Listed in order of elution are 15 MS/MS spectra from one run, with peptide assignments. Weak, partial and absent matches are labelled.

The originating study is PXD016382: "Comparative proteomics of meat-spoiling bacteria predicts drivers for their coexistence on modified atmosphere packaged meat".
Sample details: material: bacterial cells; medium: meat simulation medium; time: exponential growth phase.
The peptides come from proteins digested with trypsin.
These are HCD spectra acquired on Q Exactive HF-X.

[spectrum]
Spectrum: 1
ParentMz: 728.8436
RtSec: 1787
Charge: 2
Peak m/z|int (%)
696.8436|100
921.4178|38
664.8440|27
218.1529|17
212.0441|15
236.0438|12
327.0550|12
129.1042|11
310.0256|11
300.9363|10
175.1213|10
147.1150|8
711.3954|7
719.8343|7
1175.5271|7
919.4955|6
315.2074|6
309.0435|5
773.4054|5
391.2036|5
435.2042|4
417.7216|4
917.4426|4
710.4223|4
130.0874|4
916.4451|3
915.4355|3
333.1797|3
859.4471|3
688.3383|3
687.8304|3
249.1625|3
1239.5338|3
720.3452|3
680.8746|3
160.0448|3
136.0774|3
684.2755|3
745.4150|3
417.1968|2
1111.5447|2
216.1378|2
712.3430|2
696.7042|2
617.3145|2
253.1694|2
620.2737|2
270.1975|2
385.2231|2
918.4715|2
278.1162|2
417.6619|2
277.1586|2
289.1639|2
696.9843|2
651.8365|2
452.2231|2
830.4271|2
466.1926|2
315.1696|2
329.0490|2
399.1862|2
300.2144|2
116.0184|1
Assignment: LRDMTGVGM[Oxidation]M[Oxidation]DAK
Certainty: 90%
Lower-ranked matches: none
Modified residues: oxidation on M9 and oxidation on M10; Share of listed intensity explained: 43%; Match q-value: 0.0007; Residues whose order the peaks leave open: L1-R2, M4-T5, G6-V7
Peak identities:
| m/z | ion |
|---|---|
| 147.12 | y1 +K |
| 218.15 | y2 +A |
| 333.18 | y3 +D |
| 684.28 | y6 +GM[Oxidation]M[Oxidation] |
| 270.20 | b2 +LR |
| 385.22 | b3 +D |
| 617.31 | b5 +MT |
| 773.41 | b7 +GV |
| 830.43 | b8 +G |
| 1239.53 | b11 +M[Oxidation]M[Oxidation]D |
| 620.27 | b11++ |
| 129.10 | y1-H2O |
| 130.09 | y1-NH3 |
| 315.17 | y3-H2O |
| 253.17 | b2-NH3 |
| 1175.53 | b11-CH4SO |
| 745.42 | a7 |
| 696.84 | prec-CH4SO++ |
| 719.83 | prec-H2O++ |

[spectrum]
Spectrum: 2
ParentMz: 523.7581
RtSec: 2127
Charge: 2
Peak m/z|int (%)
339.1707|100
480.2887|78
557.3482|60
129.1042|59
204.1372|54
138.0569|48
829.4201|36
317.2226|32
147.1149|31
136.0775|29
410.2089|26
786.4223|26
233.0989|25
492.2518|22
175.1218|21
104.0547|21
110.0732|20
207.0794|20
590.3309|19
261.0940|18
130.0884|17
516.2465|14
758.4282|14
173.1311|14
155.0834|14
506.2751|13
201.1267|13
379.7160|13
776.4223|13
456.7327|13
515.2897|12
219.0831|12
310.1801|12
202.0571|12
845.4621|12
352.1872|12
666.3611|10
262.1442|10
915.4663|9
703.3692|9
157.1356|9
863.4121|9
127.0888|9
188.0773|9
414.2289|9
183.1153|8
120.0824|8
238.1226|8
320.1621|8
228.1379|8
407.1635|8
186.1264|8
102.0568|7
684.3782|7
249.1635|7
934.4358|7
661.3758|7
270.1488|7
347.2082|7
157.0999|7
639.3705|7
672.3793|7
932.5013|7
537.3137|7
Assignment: MENDPLATR
Certainty: 99%
Lower-ranked matches: none
Modified residues: none; Share of listed intensity explained: 17%; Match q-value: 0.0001; Source protein: Nuclease SbcCD subunit C (RAK27_05725, A0AAW9JS82); Residues whose order the peaks leave open: P5-L6, A7-T8
Peak identities:
| m/z | ion |
|---|---|
| 175.12 | y1 +R |
| 347.21 | y3 +AT |
| 557.35 | y5 +PL |
| 672.38 | y6 +D |
| 786.42 | y7 +N |
| 915.47 | y8 +E |
| 261.09 | b2 +ME |
| 233.10 | a2 |
| 102.06 | imm. E |
| 104.05 | imm. M |

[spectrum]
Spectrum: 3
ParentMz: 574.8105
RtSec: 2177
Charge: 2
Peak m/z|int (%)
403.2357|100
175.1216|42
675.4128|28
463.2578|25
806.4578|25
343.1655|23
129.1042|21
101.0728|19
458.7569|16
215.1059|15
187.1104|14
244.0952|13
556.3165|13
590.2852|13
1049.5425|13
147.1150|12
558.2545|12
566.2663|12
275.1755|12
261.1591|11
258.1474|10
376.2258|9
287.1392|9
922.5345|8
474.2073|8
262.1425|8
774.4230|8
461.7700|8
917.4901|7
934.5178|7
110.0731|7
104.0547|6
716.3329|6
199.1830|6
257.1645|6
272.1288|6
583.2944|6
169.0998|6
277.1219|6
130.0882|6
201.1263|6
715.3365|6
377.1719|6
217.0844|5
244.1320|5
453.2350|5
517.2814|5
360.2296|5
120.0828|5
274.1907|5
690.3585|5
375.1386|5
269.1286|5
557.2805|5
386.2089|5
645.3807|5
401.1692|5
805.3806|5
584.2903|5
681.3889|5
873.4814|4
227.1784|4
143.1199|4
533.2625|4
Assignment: VDQMVLSTQK
Certainty: 99%
Lower-ranked matches: none
Modified residues: none; Share of listed intensity explained: 41%; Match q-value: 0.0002; Source protein: Uncharacterized protein (BN424_mp0033, A0A1Z5AWX6); Residues whose order the peaks leave open: V5-L6
Peak identities:
| m/z | ion |
|---|---|
| 147.12 | y1 +K |
| 275.18 | y2 +Q |
| 376.23 | y3 +T |
| 463.26 | y4 +S |
| 675.41 | y6 +VL |
| 806.46 | y7 +M |
| 934.52 | y8 +Q |
| 1049.54 | y9 +D |
| 215.11 | b2 +VD |
| 343.17 | b3 +Q |
| 474.21 | b4 +M |
| 129.10 | y1-H2O |
| 130.09 | y1-NH3 |
| 257.16 | y2-H2O |
| 258.15 | y2-NH3 |
| 917.49 | y8-NH3 |
| 458.76 | y8-H2O++ |
| 187.11 | a2 |
| 375.14 | internal-DQM |
| 101.07 | imm. Q |
| 104.05 | imm. M |
Probable second peptide in the scan: TTHTAAMVTDVGGVDDK [z=3] - y2 262.14, y3 377.17, y5 533.26, b6 583.29, y6 590.29

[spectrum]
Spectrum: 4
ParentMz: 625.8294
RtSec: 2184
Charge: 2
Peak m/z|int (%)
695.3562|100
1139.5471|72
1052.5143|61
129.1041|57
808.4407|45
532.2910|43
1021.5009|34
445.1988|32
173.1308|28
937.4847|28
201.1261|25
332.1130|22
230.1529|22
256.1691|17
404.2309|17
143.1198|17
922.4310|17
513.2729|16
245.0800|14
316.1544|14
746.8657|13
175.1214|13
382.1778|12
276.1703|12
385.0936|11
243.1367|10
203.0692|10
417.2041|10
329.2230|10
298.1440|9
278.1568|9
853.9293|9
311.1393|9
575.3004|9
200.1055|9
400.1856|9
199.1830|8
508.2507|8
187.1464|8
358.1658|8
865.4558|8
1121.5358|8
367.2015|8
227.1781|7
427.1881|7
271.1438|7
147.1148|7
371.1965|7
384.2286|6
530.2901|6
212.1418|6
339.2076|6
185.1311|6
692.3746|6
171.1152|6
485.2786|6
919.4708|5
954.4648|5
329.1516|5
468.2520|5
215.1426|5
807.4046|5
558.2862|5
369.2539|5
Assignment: TKVDDAITEMK
Certainty: 90%
Lower-ranked matches: none
Modified residues: none; Share of listed intensity explained: 18%; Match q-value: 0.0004; Source protein: Transporter substrate-binding domain-containing protein (RAK27_02715, A0AAW9K2A5); Residues whose order the peaks leave open: A6-I7, T8-E9
Peak identities:
| m/z | ion |
|---|---|
| 147.11 | y1 +K |
| 278.16 | y2 +M |
| 508.25 | y4 +TE |
| 692.37 | y6 +AI |
| 807.40 | y7 +D |
| 922.43 | y8 +D |
| 1021.50 | y9 +V |
| 575.30 | y10++ +K |
| 230.15 | b2 +TK |
| 329.22 | b3 +V |
| 129.10 | y1-H2O |
| 212.14 | b2-H2O |
Probable second peptide in the scan: ISDELYQQTR [z=2] - y1 175.12, b2 201.13, y2 276.17, b3 316.15, y3 404.23, b4 445.20, y4 532.29, b5 558.29, y5 695.36, y6 808.44, y7 937.48, y8 1052.51, y9 1139.55

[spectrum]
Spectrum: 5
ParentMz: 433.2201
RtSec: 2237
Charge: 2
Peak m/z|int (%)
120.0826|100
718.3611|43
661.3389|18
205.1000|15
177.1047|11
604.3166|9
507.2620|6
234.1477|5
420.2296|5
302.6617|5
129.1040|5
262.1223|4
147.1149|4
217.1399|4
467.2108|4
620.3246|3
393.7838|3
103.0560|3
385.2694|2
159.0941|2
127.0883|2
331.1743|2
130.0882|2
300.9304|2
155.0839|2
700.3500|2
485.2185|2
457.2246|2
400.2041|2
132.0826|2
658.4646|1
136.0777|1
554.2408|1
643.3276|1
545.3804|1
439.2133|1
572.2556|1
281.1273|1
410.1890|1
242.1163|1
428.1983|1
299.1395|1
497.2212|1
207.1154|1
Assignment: FGGPSWSK
Certainty: 99%
Lower-ranked matches: none
Modified residues: none; Share of listed intensity explained: 87%; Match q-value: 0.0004; Source protein: Alpha,alpha-phosphotrehalase (treC, A0AAW9K4P6); Residues whose order the peaks leave open: none
Peak identities:
| m/z | ion |
|---|---|
| 147.11 | y1 +K |
| 234.15 | y2 +S |
| 420.23 | y3 +W |
| 507.26 | y4 +S |
| 604.32 | y5 +P |
| 302.66 | y5++ |
| 661.34 | y6 +G |
| 331.17 | y6++ |
| 718.36 | y7 +G |
| 205.10 | b2 +FG |
| 262.12 | b3 +G |
| 129.10 | y1-H2O |
| 130.09 | y1-NH3 |
| 643.33 | y6-H2O |
| 700.35 | y7-H2O |
| 428.20 | b5-H2O |
| 177.10 | a2 |
| 127.09 | internal-GP-CO |
| 155.08 | internal-GP |
| 242.12 | internal-GPS |
| 299.14 | internal-GGPS |
| 120.08 | imm. F |
| 159.09 | imm. W |

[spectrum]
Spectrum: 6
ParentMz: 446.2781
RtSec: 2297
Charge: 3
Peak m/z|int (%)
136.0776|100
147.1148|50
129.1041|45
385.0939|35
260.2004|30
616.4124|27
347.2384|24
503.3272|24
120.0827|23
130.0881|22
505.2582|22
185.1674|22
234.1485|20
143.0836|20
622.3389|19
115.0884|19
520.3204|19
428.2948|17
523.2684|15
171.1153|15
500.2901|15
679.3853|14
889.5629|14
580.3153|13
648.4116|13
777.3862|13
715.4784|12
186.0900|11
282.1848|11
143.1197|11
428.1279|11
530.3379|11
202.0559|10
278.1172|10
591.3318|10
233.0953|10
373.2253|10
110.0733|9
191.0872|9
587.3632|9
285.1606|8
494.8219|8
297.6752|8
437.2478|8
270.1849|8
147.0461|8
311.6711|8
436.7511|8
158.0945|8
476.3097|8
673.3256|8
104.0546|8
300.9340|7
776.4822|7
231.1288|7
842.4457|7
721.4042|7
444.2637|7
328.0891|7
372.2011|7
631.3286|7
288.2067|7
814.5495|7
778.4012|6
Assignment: AADKHVVLGVLSK
Certainty: 99%
Lower-ranked matches: none
Modified residues: none; Share of listed intensity explained: 40%; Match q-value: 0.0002; Source protein: KDGP aldolase family protein (RAK27_10195, A0AAW9K5T9); Residues whose order the peaks leave open: D3-K4, G9-V10
Peak identities:
| m/z | ion |
|---|---|
| 147.11 | y1 +K |
| 234.15 | y2 +S |
| 347.24 | y3 +L |
| 503.33 | y5 +GV |
| 616.41 | y6 +L |
| 715.48 | y7 +V |
| 814.55 | y8 +V |
| 476.31 | y9++ +H |
| 143.08 | b2 +AA |
| 523.27 | b5 +DKH |
| 622.34 | b6 +V |
| 311.67 | b6++ |
| 721.40 | b7 +V |
| 129.10 | y1-H2O |
| 130.09 | y1-NH3 |
| 428.29 | y4-H2O |
| 505.26 | b5-H2O |
| 115.09 | a2 |
| 270.18 | internal-VLG |
| 110.07 | imm. H |

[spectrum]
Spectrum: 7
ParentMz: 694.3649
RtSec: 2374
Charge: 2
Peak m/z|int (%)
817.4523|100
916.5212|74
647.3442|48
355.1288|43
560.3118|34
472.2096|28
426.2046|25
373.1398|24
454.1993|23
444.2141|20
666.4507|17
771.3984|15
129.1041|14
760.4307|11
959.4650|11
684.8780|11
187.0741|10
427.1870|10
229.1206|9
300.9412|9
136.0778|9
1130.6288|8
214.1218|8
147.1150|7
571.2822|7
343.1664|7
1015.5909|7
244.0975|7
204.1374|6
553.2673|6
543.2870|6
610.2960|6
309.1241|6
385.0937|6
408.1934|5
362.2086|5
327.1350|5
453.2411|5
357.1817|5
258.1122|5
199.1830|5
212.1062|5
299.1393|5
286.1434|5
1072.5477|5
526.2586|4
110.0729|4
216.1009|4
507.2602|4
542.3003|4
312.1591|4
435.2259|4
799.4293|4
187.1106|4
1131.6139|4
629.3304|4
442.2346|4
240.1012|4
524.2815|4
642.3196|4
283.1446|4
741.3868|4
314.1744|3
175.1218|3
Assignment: EGADVVGISPTGTGK
Certainty: 99%
Lower-ranked matches: none
Modified residues: none; Share of listed intensity explained: 72%; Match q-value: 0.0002; Source protein: DEAD/DEAH box helicase (RAK27_08325, A0AAW9K1C6); Residues whose order the peaks leave open: E1-G2, P10-T11, G12-T13
Peak identities:
| m/z | ion |
|---|---|
| 147.12 | y1 +K |
| 204.14 | y2 +G |
| 362.21 | y4 +GT |
| 560.31 | y6 +PT |
| 647.34 | y7 +S |
| 760.43 | y8 +I |
| 817.45 | y9 +G |
| 916.52 | y10 +V |
| 1015.59 | y11 +V |
| 1130.63 | y12 +D |
| 187.07 | b2 +EG |
| 258.11 | b3 +A |
| 373.14 | b4 +D |
| 472.21 | b5 +V |
| 571.28 | b6 +V |
| 741.39 | b8 +GI |
| 129.10 | y1-H2O |
| 187.11 | y2-NH3 |
| 542.30 | y6-H2O |
| 543.29 | y6-NH3 |
| 629.33 | y7-H2O |
| 240.10 | b3-H2O |
| 355.13 | b4-H2O |
| 454.20 | b5-H2O |
| 553.27 | b6-H2O |
| 610.30 | b7-H2O |
| 444.21 | a5 |
| 216.10 | internal-GTG |
| 244.10 | internal-GAD |
| 286.14 | internal-ADV |
| 314.17 | internal-DVV |
| 343.17 | internal-GADV |
| 357.18 | internal-PTGT |

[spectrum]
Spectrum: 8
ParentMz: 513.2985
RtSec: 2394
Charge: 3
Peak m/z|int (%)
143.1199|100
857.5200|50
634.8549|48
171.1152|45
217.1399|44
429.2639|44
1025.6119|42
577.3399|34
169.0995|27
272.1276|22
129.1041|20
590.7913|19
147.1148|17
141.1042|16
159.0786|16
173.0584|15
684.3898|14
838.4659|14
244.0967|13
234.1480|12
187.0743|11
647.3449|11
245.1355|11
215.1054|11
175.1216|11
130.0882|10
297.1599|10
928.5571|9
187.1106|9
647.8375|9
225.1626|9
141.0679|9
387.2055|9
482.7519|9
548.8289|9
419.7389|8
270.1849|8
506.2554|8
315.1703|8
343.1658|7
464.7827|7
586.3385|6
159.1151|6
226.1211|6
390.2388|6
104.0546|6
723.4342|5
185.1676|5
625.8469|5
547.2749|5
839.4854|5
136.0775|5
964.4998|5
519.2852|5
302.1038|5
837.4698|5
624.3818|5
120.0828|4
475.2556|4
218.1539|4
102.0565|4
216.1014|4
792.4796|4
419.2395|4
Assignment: GLVDGAPAPIKEGVSK
Certainty: 99%
Lower-ranked matches: none
Modified residues: none; Share of listed intensity explained: 72%; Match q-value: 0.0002; Source protein: Large ribosomal subunit protein bL12 (rplL, A0AAW9K7U4); Residues whose order the peaks leave open: G1-L2, P9-K11, G13-V14
Peak identities:
| m/z | ion |
|---|---|
| 147.11 | y1 +K |
| 234.15 | y2 +S |
| 390.24 | y4 +GV |
| 519.29 | y5 +E |
| 857.52 | y8 +PIK |
| 429.26 | y8++ |
| 928.56 | y9 +A |
| 464.78 | y9++ |
| 1025.61 | y10 +P |
| 548.83 | y11++ +A |
| 577.34 | y12++ +G |
| 634.85 | y13++ +D |
| 684.39 | y14++ +V |
| 171.12 | b2 +GL |
| 270.18 | b3 +V |
| 129.10 | y1-H2O |
| 130.09 | y1-NH3 |
| 187.11 | y4-NH3++ |
| 625.85 | y13-H2O++ |
| 143.12 | a2 |
| 141.10 | internal-AP-CO |
| 159.08 | internal-EG-CO |
| 169.10 | internal-AP |
| 173.06 | internal-DG |
| 187.07 | internal-EG |
| 215.11 | internal-VD |
| 226.12 | internal-GAP |
| 244.10 | internal-DGA |
| 272.13 | internal-VDG |
| 297.16 | internal-GAPA |
| 315.17 | internal-KEG |
| 343.17 | internal-VDGA |
| 624.38 | internal-PIKEGV |
| 102.06 | imm. E |

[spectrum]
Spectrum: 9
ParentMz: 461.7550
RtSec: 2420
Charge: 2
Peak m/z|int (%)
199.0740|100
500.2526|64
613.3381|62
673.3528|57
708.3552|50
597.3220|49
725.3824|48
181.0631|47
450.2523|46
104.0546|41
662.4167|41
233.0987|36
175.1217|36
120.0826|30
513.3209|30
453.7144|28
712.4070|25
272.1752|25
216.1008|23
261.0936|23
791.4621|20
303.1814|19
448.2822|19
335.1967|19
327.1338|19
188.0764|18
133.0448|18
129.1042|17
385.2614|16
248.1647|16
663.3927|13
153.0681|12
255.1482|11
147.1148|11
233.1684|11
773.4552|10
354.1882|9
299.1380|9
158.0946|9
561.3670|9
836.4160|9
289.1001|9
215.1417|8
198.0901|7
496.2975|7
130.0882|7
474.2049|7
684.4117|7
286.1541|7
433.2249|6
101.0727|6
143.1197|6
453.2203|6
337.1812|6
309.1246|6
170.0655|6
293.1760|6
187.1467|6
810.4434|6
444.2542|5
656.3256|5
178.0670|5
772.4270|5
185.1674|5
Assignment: METILSTK
Certainty: 99%
Lower-ranked matches: none
Modified residues: none; Share of listed intensity explained: 21%; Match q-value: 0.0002; Source protein: RNA methyltransferase (RAK27_06995, A0AAW9JPL6); Residues whose order the peaks leave open: none
Peak identities:
| m/z | ion |
|---|---|
| 147.11 | y1 +K |
| 248.16 | y2 +T |
| 335.20 | y3 +S |
| 448.28 | y4 +L |
| 561.37 | y5 +I |
| 662.42 | y6 +T |
| 791.46 | y7 +E |
| 261.09 | b2 +ME |
| 129.10 | y1-H2O |
| 130.09 | y1-NH3 |
| 773.46 | y7-H2O |
| 233.10 | a2 |
| 104.05 | imm. M |
Probable second peptide in the scan: VREDIVC[Carbamidomethyl]QLPR [z=3] - y1 175.12, y2 272.18, y3 385.26, b4 500.25, y4 513.32, b5 613.34, y5 673.35, b6 712.41, y6 772.43

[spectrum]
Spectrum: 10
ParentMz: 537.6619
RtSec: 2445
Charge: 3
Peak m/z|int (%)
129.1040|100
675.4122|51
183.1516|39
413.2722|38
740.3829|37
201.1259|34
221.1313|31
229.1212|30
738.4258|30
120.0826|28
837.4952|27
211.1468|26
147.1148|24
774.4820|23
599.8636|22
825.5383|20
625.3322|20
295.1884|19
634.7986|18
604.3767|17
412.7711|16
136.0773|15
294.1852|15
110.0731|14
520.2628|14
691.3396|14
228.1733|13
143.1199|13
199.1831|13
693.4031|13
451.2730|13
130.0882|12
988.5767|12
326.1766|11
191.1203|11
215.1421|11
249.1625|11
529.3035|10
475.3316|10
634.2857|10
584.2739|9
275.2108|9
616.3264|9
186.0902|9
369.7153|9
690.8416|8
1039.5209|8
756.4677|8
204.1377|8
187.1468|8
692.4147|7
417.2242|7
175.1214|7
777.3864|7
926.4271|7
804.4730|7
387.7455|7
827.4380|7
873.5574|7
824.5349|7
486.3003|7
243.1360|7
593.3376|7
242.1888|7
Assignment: VKGQPLDVVAETVKK
Certainty: 99%
Lower-ranked matches: none
Modified residues: none; Share of listed intensity explained: 39%; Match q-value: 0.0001; Source protein: UPF0210 protein RAK27_07590 (RAK27_07590, A0AAW9K5K6); Residues whose order the peaks leave open: V1-K2, G3-Q4, P5-L6, T12-V13
Peak identities:
| m/z | ion |
|---|---|
| 147.11 | y1 +K |
| 275.21 | y2 +K |
| 475.33 | y4 +TV |
| 604.38 | y5 +E |
| 675.41 | y6 +A |
| 774.48 | y7 +V |
| 387.75 | y7++ |
| 873.56 | y8 +V |
| 988.58 | y9 +D |
| 599.86 | y11++ +PL |
| 228.17 | b2 +VK |
| 738.43 | b7 |
| 369.72 | b7++ |
| 837.50 | b8 +V |
| 129.10 | y1-H2O |
| 130.09 | y1-NH3 |
| 756.47 | y7-H2O |
| 211.15 | b2-NH3 |
| 326.18 | internal-PLD |

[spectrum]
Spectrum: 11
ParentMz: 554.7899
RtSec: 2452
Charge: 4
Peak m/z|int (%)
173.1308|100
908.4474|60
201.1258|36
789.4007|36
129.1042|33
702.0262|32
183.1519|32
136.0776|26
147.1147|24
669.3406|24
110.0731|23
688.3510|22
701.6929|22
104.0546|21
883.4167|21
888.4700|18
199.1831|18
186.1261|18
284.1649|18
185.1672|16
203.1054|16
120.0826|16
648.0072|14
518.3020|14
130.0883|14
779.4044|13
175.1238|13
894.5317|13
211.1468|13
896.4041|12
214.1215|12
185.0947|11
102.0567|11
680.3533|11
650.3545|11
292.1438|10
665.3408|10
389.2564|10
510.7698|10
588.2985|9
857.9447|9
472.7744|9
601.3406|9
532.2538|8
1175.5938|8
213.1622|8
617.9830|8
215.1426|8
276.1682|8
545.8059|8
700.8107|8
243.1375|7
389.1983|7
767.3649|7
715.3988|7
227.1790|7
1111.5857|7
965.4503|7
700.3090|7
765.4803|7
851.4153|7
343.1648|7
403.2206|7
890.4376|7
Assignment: LPPGHYFTKPLNGEM[Oxidation]EITR
Certainty: 90%
Lower-ranked matches: none
Modified residues: oxidation on M15; Share of listed intensity explained: 35%; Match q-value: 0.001; Source protein: asparagine synthase (glutamine-hydrolyzing) (asnB, A0AAW9JPU1); Residues whose order the peaks leave open: P3-G4, Y6-K9, P10-L11, N12-M15
Peak identities:
| m/z | ion |
|---|---|
| 175.12 | y1 +R |
| 276.17 | y2 +T |
| 389.26 | y3 +I |
| 518.30 | y4 +E |
| 965.45 | y8 |
| 1175.59 | y10 +PL |
| 588.30 | y10++ |
| 857.94 | y14++ |
| 617.98 | y15+++ +H |
| 669.34 | y17+++ +PG |
| 701.69 | y18+++ +P |
| 211.15 | b2 +LP |
| 186.13 | y3-H2O++ |
| 601.34 | y5-CH4SO |
| 1111.59 | y10-CH4SO |
| 183.15 | a2 |
| 292.14 | internal-PGH |
| 389.20 | internal-PPGH |
| 102.06 | imm. E |
| 104.05 | imm. M |
| 110.07 | imm. H |
| 120.08 | imm. F |
| 136.08 | imm. Y |
| 702.03 | y18+++ iso1 |

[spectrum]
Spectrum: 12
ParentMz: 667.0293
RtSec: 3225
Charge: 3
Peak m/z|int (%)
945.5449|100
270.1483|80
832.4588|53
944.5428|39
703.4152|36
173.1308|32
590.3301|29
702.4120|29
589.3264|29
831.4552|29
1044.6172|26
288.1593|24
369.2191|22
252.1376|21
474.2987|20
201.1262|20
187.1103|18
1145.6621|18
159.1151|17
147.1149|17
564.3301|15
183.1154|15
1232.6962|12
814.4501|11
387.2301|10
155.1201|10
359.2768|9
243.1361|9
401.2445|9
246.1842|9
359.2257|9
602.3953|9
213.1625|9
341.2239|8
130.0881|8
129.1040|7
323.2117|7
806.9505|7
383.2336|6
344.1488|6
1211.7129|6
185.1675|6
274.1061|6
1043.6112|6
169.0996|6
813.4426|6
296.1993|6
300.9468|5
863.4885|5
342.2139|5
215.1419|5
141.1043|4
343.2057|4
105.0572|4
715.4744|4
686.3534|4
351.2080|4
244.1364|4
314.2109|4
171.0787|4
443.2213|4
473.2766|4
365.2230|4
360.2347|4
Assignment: DGTIYTHPDGNLILAGITK
Certainty: 90%
Lower-ranked matches: none
Modified residues: none; Share of listed intensity explained: 11%; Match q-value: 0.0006; Source protein: D-alanine aminotransferase (dat, A0AAW9K5R7); Residues whose order the peaks leave open: D1-T3, Y5-H7, D9-L12, L14-T18
Peak identities:
| m/z | ion |
|---|---|
| 147.11 | y1 +K |
| 602.40 | y6 |
| 715.47 | y7 +I |
| 1211.71 | y12 |
| 806.95 | y15++ +YTH |
| 863.49 | y16++ +I |
| 274.11 | b3 +DGT |
| 443.22 | b8++ |
| 129.10 | y1-H2O |
| 130.09 | y1-NH3 |
| 401.24 | y4-NH3 |
| 201.13 | y4-NH3++ |

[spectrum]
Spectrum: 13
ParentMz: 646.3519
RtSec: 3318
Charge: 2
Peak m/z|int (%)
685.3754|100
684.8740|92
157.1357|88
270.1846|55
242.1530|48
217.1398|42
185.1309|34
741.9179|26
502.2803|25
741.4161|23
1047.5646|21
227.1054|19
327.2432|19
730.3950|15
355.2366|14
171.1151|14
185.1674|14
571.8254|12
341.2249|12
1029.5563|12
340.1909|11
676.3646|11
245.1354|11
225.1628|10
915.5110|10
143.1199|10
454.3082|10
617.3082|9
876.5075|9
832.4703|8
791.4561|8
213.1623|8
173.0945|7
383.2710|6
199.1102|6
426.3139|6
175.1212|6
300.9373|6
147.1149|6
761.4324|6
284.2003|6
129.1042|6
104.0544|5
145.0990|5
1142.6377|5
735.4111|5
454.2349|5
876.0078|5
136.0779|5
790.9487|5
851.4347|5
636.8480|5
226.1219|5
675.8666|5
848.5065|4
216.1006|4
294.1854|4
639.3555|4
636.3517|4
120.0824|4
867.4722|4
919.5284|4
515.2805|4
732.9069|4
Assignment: MISQALQEIMK
Certainty: 80%
Lower-ranked matches: MISQALQELMK - 10%
Peak identities under the best match:
| m/z | ion |
|---|---|
| 147.11 | y1 +K |
| 761.43 | y6 |
| 832.47 | y7 +A |
| 1047.56 | y9 +SQ |
| 245.14 | b2 +MI |
| 129.10 | y1-H2O |
| 502.28 | y4-H2O |
| 1029.56 | y9-H2O |
| 515.28 | y9-H2O++ |
| 1142.64 | y10-H2O |
| 571.83 | y10-H2O++ |
| 217.14 | a2 |
| 104.05 | imm. M |

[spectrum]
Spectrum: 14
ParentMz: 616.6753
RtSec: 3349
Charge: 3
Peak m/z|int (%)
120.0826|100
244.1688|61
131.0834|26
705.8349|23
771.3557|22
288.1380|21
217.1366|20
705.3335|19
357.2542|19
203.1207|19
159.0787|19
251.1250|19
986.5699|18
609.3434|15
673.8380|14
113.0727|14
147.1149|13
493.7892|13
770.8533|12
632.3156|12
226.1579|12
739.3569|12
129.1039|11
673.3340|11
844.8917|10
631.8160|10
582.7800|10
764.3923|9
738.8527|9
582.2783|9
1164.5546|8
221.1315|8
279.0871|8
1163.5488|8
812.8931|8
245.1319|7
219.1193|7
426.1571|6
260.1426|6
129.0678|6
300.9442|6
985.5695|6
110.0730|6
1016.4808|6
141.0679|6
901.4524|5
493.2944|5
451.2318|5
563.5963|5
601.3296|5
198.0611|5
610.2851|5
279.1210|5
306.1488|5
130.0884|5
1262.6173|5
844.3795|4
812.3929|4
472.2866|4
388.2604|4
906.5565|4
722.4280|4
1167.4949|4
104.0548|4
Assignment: AGAPTDSTIQALLPHLDK
Certainty: 90%
Lower-ranked matches: none
Modified residues: none; Share of listed intensity explained: 8%; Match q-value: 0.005; Source protein: 6-phosphogluconate dehydrogenase, decarboxylating (gndA, A0AAW9K7Q2); Residues whose order the peaks leave open: A1-G2, A3-Q10, A11-L12, P14-D17
Peak identities:
| m/z | ion |
|---|---|
| 147.11 | y1 +K |
| 609.34 | y5 |
| 722.43 | y6 +L |
| 906.56 | y8 +AL |
| 129.07 | b2 +AG |
| 129.10 | y1-H2O |
| 130.09 | y1-NH3 |
| 110.07 | imm. H |
Probable second peptide in the scan: GTFMM[Oxidation]VFDHYEDLPK [z=3] - b2 159.08, y2 244.17, b3 306.15, y3 357.25, y4 472.29, y5 601.33, y6 764.39, y7 901.45, y8 1016.48, y9 1163.55, y10 1262.62

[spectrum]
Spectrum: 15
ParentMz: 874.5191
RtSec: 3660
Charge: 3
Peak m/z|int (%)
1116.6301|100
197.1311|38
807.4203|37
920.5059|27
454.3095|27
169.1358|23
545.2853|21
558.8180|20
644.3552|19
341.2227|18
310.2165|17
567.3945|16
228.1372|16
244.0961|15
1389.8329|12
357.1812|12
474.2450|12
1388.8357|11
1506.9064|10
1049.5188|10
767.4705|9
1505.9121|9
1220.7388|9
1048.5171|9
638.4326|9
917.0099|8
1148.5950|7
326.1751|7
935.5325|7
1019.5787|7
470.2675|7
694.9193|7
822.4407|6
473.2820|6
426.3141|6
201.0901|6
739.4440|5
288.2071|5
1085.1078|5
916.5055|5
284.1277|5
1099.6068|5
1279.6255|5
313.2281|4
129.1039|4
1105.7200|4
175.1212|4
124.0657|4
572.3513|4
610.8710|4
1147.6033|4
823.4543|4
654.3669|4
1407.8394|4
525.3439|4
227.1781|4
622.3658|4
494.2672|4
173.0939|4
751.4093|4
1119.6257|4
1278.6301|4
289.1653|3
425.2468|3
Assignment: GAVLLIAEKPIDVSVPVIYVANANR
Certainty: 99%
Lower-ranked matches: none
Modified residues: none; Share of listed intensity explained: 77%; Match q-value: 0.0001; Source protein: UDP-N-acetylmuramoyl-L-alanyl-D-glutamate--2,6-diaminopimelate ligase (murE, A0AAW9JXV3); Residues whose order the peaks leave open: G1-V3, K9-I11, V13-V15, N22-A23
Peak identities:
| m/z | ion |
|---|---|
| 175.12 | y1 +R |
| 289.17 | y2 +N |
| 474.25 | y4 +NA |
| 545.29 | y5 +A |
| 644.36 | y6 +V |
| 807.42 | y7 +Y |
| 920.51 | y8 +I |
| 1019.58 | y9 +V |
| 1116.63 | y10 +P |
| 558.82 | y10++ |
| 228.14 | b3 +GAV |
| 341.22 | b4 +L |
| 454.31 | b5 +L |
| 567.39 | b6 +I |
| 638.43 | b7 +A |
| 767.47 | b8 +E |
| 1105.72 | b11 +KPI |
| 1220.74 | b12 +D |
| 610.87 | b12++ |
| 1505.91 | b15 +VSV |
| 1099.61 | y10-NH3 |
| 1388.84 | b14-H2O |
| 694.92 | b14-H2O++ |
| 313.23 | a4 |
| 426.31 | a5 |
| 169.14 | internal-VP-CO |
| 173.09 | internal-AE-CO |
| 197.13 | internal-VP |
| 201.09 | internal-AE |
| 227.18 | internal-LL |
| 310.22 | internal-PVI |
| 326.18 | internal-PID |
| 425.25 | internal-PIDV |
| 473.28 | internal-PVIY |
| 572.35 | internal-PVIYV |
| 1389.83 | b14-H2O iso1 |
| 1506.91 | b15 iso1 |
Probable second peptide in the scan: DQILMVGDQIMTDIR [z=2] - b2 244.10, y2 288.21, b3 357.18, b4 470.27, y9 1048.52, y11 1278.63